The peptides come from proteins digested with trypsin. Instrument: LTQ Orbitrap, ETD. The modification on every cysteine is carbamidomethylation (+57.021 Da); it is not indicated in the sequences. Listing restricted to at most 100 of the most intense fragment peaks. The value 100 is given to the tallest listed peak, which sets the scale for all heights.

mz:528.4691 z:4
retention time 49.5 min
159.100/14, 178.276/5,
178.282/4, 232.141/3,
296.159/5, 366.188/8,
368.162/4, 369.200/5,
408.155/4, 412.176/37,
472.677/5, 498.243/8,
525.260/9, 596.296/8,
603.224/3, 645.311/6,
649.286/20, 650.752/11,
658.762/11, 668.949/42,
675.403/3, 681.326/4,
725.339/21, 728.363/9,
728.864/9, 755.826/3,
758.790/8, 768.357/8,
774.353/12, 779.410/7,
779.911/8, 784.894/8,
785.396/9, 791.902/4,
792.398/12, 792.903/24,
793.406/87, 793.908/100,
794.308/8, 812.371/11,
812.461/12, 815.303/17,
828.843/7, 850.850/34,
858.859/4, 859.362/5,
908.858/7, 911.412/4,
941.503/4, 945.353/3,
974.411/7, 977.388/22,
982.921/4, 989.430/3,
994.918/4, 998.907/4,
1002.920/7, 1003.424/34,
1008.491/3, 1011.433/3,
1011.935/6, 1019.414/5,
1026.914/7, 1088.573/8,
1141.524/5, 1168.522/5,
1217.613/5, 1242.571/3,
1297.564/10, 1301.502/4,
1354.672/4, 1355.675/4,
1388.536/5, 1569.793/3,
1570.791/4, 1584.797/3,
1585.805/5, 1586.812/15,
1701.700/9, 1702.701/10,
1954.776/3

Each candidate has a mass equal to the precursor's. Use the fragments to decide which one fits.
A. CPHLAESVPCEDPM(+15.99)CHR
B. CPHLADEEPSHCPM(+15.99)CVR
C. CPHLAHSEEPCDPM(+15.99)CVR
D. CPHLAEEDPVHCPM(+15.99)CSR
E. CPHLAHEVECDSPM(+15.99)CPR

Result: A, CPHLAESVPCEDPM(+15.99)CHR. Matched c and z fragment ions: 22 for A, 8 for B, 8 for C, 9 for D and 8 for E.

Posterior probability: 99%
Interpreted peaks: 159.100 (z1) | 296.159 (z2) | 603.224 (z4) | 815.303 (z6) | 408.155 (z6^2) | 472.677 (z7^2) | 650.752 (z10^2) | 758.790 (z12^2) | 794.308 (z13^2) | 850.850 (z14^2) | 412.176 (c3) | 525.260 (c4) | 596.296 (c5) | 725.339 (c6) | 812.371 (c7) | 1008.491 (c9) | 1168.522 (c10) | 1297.564 (c11) | 649.286 (c11^2) | 828.843 (c14^2) | 908.858 (c15^2) | 977.388 (c16^2) | 945.353 (z7+H) | 1301.502 (z10+H) | 1388.536 (z11+H) | 1701.700 (z14+H) | 1702.701 (z14+H isotope)